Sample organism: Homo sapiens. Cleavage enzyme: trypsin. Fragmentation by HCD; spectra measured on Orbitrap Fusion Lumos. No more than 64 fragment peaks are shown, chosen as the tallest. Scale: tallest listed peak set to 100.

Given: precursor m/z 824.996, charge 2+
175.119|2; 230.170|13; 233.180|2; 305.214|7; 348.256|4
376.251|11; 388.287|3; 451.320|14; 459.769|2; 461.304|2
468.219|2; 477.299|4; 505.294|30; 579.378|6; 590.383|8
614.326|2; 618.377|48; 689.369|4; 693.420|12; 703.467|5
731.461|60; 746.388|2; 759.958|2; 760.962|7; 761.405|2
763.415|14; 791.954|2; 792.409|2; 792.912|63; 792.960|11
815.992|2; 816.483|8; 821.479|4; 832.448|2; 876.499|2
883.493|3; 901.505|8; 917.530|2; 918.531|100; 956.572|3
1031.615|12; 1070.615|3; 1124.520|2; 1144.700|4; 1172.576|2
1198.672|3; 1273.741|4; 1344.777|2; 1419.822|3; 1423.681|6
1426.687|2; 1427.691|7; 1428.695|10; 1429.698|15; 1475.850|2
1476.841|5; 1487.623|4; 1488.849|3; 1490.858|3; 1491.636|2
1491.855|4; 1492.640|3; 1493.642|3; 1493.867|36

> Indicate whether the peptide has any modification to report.
Yes, the following: a TMTpro tag on the N-terminus and a TMTpro tag on K9.

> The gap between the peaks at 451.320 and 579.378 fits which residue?
The gap is 128.058, which matches glutamine (Q), residue mass 128.059.

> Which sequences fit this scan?
[+304.2071]-AEIIPQNQK[+304.2071]
Probability: 0.99
Not ruled out: nothing close

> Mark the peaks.
- y1, 451.320
- y2, 579.378
- y3, 693.420
- y4, 821.479
- y5, 918.531
- y5(2+), 459.769
- y6, 1031.615
- y7, 1144.700
- y8, 1273.741
- b1, 376.251
- b2, 505.294
- b3, 618.377
- b4, 731.461
- b6, 956.572
- b7, 1070.615
- b8, 1198.672
- y5-NH3, 901.505
- a1, 348.256
- a2, 477.299
- a3, 590.383
- a4, 703.467
- p-H2O(2+), 815.992
- p-NH3(2+), 816.483
- internal PQNQ, 468.219
- tag ion, 305.214

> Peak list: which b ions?
b1, b2, b3, b4, b6, b7 and b8.

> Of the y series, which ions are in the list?
y1, y2, y3, y4, y5, y6, y7 and y8.

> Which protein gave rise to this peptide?
ATP synthase peripheral stalk subunit d, mitochondrial (ATP5PD, O75947), residues 17 to 25.

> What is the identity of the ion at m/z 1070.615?
The ion b7 accounts for m/z 1070.615: the first 7 residues (AEIIPQN), charge 1+.